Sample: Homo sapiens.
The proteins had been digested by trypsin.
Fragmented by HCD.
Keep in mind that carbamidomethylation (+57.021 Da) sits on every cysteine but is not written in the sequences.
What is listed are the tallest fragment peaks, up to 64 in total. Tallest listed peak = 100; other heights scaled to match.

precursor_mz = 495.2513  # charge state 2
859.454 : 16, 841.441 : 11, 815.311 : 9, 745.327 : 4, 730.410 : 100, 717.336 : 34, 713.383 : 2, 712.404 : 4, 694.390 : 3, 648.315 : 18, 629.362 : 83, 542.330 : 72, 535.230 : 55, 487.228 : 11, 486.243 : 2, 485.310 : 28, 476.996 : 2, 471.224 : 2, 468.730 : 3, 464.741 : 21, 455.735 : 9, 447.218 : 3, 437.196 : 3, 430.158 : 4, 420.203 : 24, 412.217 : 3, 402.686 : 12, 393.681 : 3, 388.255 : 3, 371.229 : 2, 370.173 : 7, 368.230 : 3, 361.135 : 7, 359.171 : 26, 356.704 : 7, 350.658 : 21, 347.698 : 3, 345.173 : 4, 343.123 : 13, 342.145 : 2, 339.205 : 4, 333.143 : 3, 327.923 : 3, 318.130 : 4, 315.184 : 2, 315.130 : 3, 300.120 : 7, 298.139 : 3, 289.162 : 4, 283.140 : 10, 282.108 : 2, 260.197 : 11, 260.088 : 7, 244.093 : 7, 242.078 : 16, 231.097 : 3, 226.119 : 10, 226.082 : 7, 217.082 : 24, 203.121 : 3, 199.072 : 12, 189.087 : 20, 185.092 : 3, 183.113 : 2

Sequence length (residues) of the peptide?
9 amino acid residues.

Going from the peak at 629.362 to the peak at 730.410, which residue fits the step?
With a residue mass of 101.048, threonine (T) matches the gap of 101.048.

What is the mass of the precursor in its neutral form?
988.488 Da, the result of (m/z minus 1.00728) times 2.

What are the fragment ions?
y(2) 260.197, y(3) 388.255, y(4) 485.310, y(5) 542.330, y(6) 629.362, y(6)²⁺ 315.184, y(7) 730.410, y(8) 859.454, b(2) 260.088, b(3) 361.135, y(3)-NH3 371.229, y(7)-H2O 712.404, y(7)-NH3 713.383, y(7)-H2O²⁺ 356.704, y(8)-H2O 841.441, b(2)-H2O 242.078, b(3)-H2O 343.123, b(4)-H2O 430.158, a(3) 333.143, parent-H2O²⁺ 486.243, int TS 189.087, int PQ 226.119, int ET 231.097, int GPQ 283.140, int ETS-H2O 300.120, int ETS 318.130, int PQI 339.205, int SGPQ 370.173

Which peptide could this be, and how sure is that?
(carb)-SETSGPQIK
P(correct): 0.99
Runners-up: none